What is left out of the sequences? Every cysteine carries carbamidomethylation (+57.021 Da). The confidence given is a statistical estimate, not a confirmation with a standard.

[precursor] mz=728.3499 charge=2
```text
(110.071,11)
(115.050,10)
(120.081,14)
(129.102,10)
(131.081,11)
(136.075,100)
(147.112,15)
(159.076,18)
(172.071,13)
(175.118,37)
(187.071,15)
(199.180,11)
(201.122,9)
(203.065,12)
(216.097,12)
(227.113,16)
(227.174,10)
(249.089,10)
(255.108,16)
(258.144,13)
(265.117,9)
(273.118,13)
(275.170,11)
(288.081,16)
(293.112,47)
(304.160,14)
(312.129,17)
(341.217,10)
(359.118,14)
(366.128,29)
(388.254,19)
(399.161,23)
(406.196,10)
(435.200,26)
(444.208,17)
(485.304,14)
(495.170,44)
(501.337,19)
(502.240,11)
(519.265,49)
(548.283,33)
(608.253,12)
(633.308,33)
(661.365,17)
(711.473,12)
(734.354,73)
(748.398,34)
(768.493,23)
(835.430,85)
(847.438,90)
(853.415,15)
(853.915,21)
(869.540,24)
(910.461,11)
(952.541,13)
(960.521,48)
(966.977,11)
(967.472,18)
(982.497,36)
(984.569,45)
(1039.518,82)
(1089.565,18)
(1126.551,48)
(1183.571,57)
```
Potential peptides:
1. GGGTGSGFSSLLMER | 0.99
Precursor mass error: +2.0 ppm | Bonds covered: 13 of 14 | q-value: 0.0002 | Observed mass: 1454.685 Da | Order taken from the database: none
Peaks accounted for: b2 at 115.05, Imm-F at 120.08, b3 at 172.07, y1 at 175.12, GGT internal at 216.10, b4-H2O at 255.11, b4 at 273.12, y2 at 304.16, b5-H2O at 312.13, b6-H2O at 399.16, y3 at 435.20, y4 at 548.28, y5 at 661.37, y6 at 748.40, y7 at 835.43, y8 at 982.50, y9 at 1039.52, y10 at 1126.55, y11 at 1183.57

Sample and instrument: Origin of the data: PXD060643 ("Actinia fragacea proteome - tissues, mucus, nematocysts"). organism=Actinia fragacea. Sample conditions: extract: SDT buffer protein extract, trypsin digest. The proteins were cleaved with trypsin. Data were collected on Q Exactive HF.